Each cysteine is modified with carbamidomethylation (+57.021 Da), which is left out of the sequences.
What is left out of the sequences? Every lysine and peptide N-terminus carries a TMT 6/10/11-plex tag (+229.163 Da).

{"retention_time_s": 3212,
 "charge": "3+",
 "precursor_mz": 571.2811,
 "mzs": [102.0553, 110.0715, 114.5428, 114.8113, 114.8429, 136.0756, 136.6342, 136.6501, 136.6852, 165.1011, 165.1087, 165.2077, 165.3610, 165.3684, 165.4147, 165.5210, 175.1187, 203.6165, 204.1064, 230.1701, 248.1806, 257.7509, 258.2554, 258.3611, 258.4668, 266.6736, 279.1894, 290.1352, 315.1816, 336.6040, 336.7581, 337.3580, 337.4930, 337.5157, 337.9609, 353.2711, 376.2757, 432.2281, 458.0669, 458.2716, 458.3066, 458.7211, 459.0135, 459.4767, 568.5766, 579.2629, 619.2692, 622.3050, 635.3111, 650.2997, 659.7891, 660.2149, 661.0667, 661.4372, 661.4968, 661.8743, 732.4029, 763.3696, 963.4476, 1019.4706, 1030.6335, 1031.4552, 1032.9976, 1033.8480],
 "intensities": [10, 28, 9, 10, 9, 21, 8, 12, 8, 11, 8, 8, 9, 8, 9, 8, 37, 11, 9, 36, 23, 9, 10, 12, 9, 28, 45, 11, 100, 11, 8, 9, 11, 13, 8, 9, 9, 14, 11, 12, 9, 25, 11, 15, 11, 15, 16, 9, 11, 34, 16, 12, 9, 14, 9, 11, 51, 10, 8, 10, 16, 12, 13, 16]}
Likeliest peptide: SDM[+15.9949]AVEAGAPYAER, 90%
Modifications: oxidation on M3; Chemical formula: C69[13C]4H115N18[15N]O26S; Error: +7.5 ppm; Share of listed intensity explained: 21%; Cleavages seen: 7 of 13; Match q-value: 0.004; Organism: Mus musculus; Observed mass: 1710.821 Da; Order taken from the database: S1-D2, E6-A7, G8-A9, P10-E13
Fragment ions: 102.0553 = immonium E, 136.0756 = immonium Y, 175.1187 = y1+, 230.1701 = whole tag, 432.2281 = b2+, 579.2629 = b3+, 622.3050 = a4+, 635.3111 = y5+, 650.2997 = b4+, 763.3696 = y7+, 963.4476 = y9+

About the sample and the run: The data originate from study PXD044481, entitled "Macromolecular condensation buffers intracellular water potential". Species sampled: Mus musculus. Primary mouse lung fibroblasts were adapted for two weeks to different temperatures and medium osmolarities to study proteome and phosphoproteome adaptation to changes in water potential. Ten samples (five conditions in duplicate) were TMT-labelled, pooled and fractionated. The sample: material: primary lung fibroblasts; tmt channels: control, hypoosmotic, hyperosmotic, low temperature, high temperature (duplicates) mixed in one run. Digestion of the proteins employed trypsin. Data were collected with HCD fragmentation on Q Exactive.